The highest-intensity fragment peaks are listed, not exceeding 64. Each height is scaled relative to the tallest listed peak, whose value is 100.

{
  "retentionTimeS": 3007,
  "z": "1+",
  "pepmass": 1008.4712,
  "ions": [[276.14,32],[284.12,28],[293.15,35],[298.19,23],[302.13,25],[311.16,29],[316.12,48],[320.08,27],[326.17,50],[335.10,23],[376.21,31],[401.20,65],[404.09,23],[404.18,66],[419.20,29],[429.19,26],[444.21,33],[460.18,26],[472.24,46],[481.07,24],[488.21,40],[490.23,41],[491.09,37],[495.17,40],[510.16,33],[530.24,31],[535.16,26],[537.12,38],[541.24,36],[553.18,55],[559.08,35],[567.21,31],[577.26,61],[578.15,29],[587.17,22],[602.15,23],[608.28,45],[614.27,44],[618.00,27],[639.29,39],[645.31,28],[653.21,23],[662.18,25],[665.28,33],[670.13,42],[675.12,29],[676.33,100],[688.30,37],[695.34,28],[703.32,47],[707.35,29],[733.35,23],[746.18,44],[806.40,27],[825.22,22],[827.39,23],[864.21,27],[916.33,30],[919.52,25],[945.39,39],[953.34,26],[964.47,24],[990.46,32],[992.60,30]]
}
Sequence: DSVVAGFQW
Certainty: 0.99
Modifications: none
Chemical formula: C47H65N11O14
Precursor mass error: -7.3 ppm
Explained intensity: 17%
Bonds covered: 5 of 8
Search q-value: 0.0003
Taxon: Homo sapiens
Fragment assignments:
608.28 → y5+
707.35 → y6+
806.40 → y7+
302.13 → b3+
401.20 → b4+
472.24 → b5+
676.33 → b7+
990.46 → precursor-H2O+

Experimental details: The sample is from Homo sapiens. Recorded for this sample: material: pleural effusion cells; clinical group: epithelioid malignant pleural mesothelioma; extract: HLA class I peptides (W6/32 immunoprecipitation). The experiment did not involve protease digestion of the sample. Data were collected on Bruker Daltonics timsTOF series.